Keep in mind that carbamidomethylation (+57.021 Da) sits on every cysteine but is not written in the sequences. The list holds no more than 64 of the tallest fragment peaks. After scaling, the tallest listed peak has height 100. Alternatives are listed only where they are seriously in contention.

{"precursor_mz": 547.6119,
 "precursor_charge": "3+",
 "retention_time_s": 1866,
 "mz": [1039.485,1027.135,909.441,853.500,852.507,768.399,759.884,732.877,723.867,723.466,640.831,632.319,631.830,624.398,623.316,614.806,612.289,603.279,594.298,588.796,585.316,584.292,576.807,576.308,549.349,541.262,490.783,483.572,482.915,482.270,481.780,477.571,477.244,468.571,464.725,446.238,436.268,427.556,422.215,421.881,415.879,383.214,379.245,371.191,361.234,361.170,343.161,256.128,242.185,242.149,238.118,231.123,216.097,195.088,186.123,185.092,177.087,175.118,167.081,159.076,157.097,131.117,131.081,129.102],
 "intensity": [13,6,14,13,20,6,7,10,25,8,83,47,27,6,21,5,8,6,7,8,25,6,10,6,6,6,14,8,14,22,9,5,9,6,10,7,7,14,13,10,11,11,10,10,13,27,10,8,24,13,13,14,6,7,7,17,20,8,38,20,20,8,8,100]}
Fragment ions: 177.087 (y2 +AS), 361.170 (y4 +PS), 603.279 (y12++), 242.185 (b2 +IK), 379.245 (b3 +H), 436.268 (b4 +G), 549.349 (b5 +L), 383.214 (b7++ +SE), 576.807 (b11++), 640.831 (b12++ +Q), 732.877 (b14++ +PS), 768.399 (b15++ +A), 159.076 (y2-H2O), 343.161 (y4-H2O), 361.234 (b3-H2O), 631.830 (b12-H2O++), 632.319 (b12-NH3++), 723.867 (b14-H2O++), 759.884 (b15-NH3++), 238.118 (internal PSA-H2O), 256.128 (internal PSA)
Candidate: IKHGLSEKGDSQPSAS (confidence 99%)
Molecular formula: C68H113N21O26
Mass error: -1.6 ppm
Share of listed intensity explained: 40%
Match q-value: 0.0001
Organism: Homo sapiens

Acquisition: Organisms in this study: Homo sapiens and Mus musculus. Protease: trypsin. Data were collected on Q Exactive.